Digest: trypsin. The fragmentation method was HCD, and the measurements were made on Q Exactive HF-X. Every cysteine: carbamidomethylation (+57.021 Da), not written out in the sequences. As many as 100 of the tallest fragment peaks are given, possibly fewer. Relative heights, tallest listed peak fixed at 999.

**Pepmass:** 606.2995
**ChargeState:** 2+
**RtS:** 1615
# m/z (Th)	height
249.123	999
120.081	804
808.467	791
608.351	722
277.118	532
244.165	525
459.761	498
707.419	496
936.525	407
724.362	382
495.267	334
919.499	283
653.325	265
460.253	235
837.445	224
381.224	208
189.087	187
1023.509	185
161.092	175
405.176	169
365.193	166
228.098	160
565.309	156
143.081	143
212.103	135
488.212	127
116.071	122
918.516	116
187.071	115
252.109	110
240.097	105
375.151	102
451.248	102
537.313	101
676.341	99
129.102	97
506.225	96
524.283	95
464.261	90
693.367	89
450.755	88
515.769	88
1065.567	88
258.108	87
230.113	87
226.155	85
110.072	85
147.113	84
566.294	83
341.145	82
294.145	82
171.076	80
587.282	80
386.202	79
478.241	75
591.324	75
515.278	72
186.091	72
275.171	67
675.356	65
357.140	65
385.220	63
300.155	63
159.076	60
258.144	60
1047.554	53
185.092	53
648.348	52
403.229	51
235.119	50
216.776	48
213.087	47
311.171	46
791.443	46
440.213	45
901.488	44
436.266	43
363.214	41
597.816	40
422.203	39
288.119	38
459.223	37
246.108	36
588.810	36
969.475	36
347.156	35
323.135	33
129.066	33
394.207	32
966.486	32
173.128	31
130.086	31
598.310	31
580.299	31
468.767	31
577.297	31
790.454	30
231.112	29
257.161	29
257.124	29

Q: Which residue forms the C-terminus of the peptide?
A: The residue is lysine (K).

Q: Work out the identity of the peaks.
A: y1 +K 147.113, y2 +Q 275.171, y3 +Q 403.229, y4 +Y 566.294, y5 +S 653.325, y6 +A 724.362, y7 +L 837.445, y8 +E 966.486, y9 +G 1023.509, b2 +ST 189.087, b3 +G 246.108, b4 +E 375.151, y1-H2O 129.102, y1-NH3 130.086, y2-H2O 257.161, y2-NH3 258.144, y3-H2O 385.220, y3-NH3 386.202, b2-H2O 171.076, b3-H2O 228.098, b4-H2O 357.140, a2 161.092, a4 347.156

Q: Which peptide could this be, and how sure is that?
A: STGELASYQQK
Certainty: 99%
Probably mixed in: FEQTVINHPK, charge 2, m/z 606.82; its peaks: y2 244.165, b2 277.118, y3 381.224, b3 405.176, y4 495.267, b4 506.225, y5 608.351, y6 707.419, y7 808.467, y8 936.525, b8 969.475, y9 1065.567